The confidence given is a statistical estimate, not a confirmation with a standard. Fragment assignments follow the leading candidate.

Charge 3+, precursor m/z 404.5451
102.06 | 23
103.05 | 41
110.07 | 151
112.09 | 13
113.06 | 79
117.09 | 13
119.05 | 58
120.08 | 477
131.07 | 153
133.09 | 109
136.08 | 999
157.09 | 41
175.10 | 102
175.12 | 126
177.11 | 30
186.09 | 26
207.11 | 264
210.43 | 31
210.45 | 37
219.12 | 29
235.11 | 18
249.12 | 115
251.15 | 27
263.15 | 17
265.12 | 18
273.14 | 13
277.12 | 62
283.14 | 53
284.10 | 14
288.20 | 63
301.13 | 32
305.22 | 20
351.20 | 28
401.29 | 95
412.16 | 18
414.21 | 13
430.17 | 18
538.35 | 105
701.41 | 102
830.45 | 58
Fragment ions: y1 +R = 175.12 | y2 +L = 288.20 | y3 +L = 401.29 | y4 +H = 538.35 | y5 +Y = 701.41 | y5^2 = 351.20 | y6 +E = 830.45 | b2 +AY = 235.11 | a2 = 207.11 | internal FE-CO = 249.12 | internal HL = 251.15 | internal YH-CO = 273.14 | internal FE = 277.12 | internal YH = 301.13 | internal EYH-H2O = 412.16 | internal YHL = 414.21 | internal EYH = 430.17 | Imm-E = 102.06 | Imm-H = 110.07 | Imm-R-NH3 = 112.09 | Imm-F = 120.08 | Imm-Y = 136.08
Candidate sequences:
- AYFEYHLLR [high]
Modified residues: none
Intensity explained: 76%
Backbone bonds with an ion: 7 of 8
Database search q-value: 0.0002
Organism: Cupriavidus necator
Observed mass: 1210.613 Da
Order taken from the database: A1-Y2

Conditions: Biological source: Cupriavidus necator H16. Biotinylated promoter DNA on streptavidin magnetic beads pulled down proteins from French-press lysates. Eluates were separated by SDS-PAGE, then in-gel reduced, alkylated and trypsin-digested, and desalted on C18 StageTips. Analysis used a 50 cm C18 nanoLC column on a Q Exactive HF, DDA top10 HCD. The protease here was trypsin. Instrument | Q Exactive HF. Fragments with a clear isotope pattern were recalculated as singly charged ions.